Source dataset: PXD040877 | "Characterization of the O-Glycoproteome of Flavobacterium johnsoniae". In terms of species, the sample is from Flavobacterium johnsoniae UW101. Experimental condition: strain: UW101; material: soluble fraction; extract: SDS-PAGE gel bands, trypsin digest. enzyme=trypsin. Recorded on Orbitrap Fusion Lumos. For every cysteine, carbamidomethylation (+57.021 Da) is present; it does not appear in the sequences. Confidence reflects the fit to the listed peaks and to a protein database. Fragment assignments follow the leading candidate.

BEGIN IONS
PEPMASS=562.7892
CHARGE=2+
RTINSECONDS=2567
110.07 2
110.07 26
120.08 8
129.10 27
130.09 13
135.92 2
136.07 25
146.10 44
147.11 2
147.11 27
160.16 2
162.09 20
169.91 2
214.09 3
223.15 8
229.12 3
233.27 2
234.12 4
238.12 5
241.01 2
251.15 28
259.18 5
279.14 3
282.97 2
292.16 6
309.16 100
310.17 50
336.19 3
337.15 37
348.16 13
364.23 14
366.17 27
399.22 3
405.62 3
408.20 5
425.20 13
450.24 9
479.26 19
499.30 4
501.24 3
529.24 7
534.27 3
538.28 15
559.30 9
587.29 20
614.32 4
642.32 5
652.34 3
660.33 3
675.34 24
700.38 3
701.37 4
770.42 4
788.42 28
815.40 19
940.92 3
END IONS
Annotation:
147.11 → y1
310.17 → y2
425.20 → y3
538.28 → y4
675.34 → y5
788.42 → y6
337.15 → b2
450.24 → b3
587.29 → b4
700.38 → b5
815.40 → b6
408.20 → b6 2+
129.10 → y1-H2O
130.09 → y1-NH3
292.16 → y2-H2O
770.42 → y6-H2O
162.09 → a1
309.16 → a2
559.30 → a4
223.15 → int LH-CO
229.12 → int LD
251.15 → int LH
364.23 → int LHL
366.17 → int HLD
479.26 → int LHLD
529.24 → int HLDY
110.07 → immonium H
120.08 → immonium F
136.07 → immonium Y
Top candidate: (+26.02)-YFLHLDYK (prob. 0.85)
Theoretical neutral mass: 1123.5702 Da
From protein: Cysteine--tRNA ligase (cysS, A5FHM5)
Protein positions: 60-67
Observed mass: 1123.564 Da
Order not fixed by the main ion series: Y1-F2